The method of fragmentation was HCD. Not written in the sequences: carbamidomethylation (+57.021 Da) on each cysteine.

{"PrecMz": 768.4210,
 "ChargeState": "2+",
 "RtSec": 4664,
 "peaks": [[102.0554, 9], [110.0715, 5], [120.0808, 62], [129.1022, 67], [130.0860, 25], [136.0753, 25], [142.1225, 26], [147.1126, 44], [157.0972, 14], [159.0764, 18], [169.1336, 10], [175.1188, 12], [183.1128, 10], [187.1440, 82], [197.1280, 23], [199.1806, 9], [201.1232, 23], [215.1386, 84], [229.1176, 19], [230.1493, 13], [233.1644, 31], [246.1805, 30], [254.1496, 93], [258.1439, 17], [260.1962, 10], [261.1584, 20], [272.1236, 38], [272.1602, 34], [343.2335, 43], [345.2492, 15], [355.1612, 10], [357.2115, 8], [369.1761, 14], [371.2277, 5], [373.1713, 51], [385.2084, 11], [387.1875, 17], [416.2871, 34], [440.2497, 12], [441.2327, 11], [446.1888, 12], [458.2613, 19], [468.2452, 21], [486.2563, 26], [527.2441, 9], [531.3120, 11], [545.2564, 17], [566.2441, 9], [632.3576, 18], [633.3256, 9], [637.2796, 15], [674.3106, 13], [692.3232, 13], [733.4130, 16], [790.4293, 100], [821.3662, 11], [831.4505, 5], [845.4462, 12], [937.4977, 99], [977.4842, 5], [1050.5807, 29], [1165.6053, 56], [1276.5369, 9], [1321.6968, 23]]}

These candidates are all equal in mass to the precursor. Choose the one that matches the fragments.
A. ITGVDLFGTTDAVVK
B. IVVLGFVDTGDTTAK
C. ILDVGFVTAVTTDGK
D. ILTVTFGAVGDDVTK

(A)

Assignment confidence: 0.99
Fragment annotation: imm F = 120.0808 | y1-H2O = 129.1022 | y1-NH3 = 130.0860 | y1 = 147.1126 | internal GV = 157.0972 | internal TG = 159.0764 | a2 = 187.1440 | b2-H2O = 197.1280 | internal DL-CO = 201.1232 | b2 = 215.1386 | internal DL = 229.1176 | internal LF-CO = 233.1644 | y2 = 246.1805 | b3-H2O = 254.1496 | internal TGV = 258.1439 | internal LF = 261.1584 | internal GVD = 272.1236 | b3 = 272.1602 | a4 = 343.2335 | y3 = 345.2492 | b4 = 371.2277 | internal TGVD = 373.1713 | internal GVDL = 385.2084 | internal TDAV = 387.1875 | y4 = 416.2871 | a5 = 458.2613 | b5-H2O = 468.2452 | b5 = 486.2563 | y5 = 531.3120 | y6 = 632.3576 | y7 = 733.4130 | y8 = 790.4293 | y9 = 937.4977 | y10 = 1050.5807 | y11 = 1165.6053 | y13 = 1321.6968